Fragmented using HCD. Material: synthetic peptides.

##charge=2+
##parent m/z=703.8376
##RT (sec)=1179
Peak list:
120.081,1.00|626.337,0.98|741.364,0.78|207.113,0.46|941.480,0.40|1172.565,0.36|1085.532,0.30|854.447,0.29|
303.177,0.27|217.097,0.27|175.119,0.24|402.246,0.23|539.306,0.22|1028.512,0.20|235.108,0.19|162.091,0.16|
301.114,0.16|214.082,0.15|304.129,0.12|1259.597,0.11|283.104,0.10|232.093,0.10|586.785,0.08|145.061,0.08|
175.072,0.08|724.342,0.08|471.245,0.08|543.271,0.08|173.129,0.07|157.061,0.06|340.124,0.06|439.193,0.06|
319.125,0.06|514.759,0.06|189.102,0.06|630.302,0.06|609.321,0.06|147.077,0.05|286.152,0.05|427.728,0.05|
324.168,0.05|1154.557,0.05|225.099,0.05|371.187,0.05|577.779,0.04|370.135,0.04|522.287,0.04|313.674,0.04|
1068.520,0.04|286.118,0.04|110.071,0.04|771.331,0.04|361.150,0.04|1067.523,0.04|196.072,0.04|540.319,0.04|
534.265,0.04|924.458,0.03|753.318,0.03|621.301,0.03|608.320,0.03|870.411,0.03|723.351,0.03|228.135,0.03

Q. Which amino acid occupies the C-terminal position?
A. R, arginine.

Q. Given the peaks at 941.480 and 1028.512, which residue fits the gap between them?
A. Between the peaks lies a gap of 87.032, matching serine (S), for which the residue mass is 87.032.

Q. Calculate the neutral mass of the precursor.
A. First m/z − 1.00728, then × 2: 1405.661 Da.

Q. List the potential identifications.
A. FSSGSSIDSHVQR
Probability: 0.99

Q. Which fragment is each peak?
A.
110.071: imm H
120.081: imm F
145.061: int. SG
147.077: int. SS-CO
157.061: int. SS-H2O
175.072: int. SS
175.119: y1
207.113: a2
214.082: int. SSG-H2O
217.097: b2-H2O
225.099: int. SH
228.135: int. VQ
232.093: int. SSG
235.108: b2
286.152: y2-NH3
303.177: y2
304.129: b3-H2O
319.125: int. SSGS
324.168: int. SHV
340.124: int. DSH
361.150: b4-H2O
371.187: y6²⁺
402.246: y3
427.728: y7²⁺
439.193: int. DSHV
471.245: y8²⁺
514.759: y9²⁺
534.265: y10-H2O²⁺
539.306: y4
543.271: y10²⁺
577.779: y11-H2O²⁺
586.785: y11²⁺
621.301: y12-H2O²⁺
626.337: y5
630.302: y12²⁺
723.351: y6-H2O
724.342: y6-NH3
741.364: y6
854.447: y7
924.458: y8-NH3
941.480: y8
1028.512: y9
1067.523: y10-H2O
1068.520: y10-H2O 13C
1085.532: y10
1154.557: y11-H2O
1172.565: y11
1259.597: y12